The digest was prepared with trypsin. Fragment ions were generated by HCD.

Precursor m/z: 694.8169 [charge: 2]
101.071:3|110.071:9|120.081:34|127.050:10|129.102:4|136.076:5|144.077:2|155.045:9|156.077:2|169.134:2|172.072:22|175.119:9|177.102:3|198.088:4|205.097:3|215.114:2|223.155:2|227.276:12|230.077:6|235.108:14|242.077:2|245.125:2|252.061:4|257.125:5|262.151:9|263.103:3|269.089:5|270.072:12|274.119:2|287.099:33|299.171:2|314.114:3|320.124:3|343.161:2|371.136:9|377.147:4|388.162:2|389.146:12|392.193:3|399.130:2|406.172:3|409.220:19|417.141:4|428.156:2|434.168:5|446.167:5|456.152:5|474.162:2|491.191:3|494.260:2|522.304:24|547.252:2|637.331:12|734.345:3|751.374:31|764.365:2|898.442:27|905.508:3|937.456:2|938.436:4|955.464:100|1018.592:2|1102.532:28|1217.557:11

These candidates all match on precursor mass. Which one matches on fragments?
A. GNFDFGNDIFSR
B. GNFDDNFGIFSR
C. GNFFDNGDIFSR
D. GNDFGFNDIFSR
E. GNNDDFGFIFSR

D
b and y ions matched: 10 for A, 8 for B, 7 for C, 14 for D and 6 for E.

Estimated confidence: 99%
Ion assignments: imm F at 120.081 | a2+ at 144.077 | b2-NH3+ at 155.045 | b2+ at 172.072 | y1+ at 175.119 | int FG-CO at 177.102 | int FG at 205.097 | int ND at 230.077 | int FS at 235.108 | y2-NH3+ at 245.125 | y2+ at 262.151 | int DF at 263.103 | b3-H2O+ at 269.089 | b3-NH3+ at 270.072 | b3+ at 287.099 | int DFG at 320.124 | int NDI at 343.161 | int NDF at 377.147 | y3-NH3+ at 392.193 | a4+ at 406.172 | y3+ at 409.220 | b4-NH3+ at 417.141 | b4+ at 434.168 | b5-NH3+ at 474.162 | b5+ at 491.191 | y4+ at 522.304 | y5+ at 637.331 | y6-NH3+ at 734.345 | y6+ at 751.374 | y7+ at 898.442 | y8-H2O+ at 937.456 | y8-NH3+ at 938.436 | y8+ at 955.464 | y9+ at 1102.532 | y10+ at 1217.557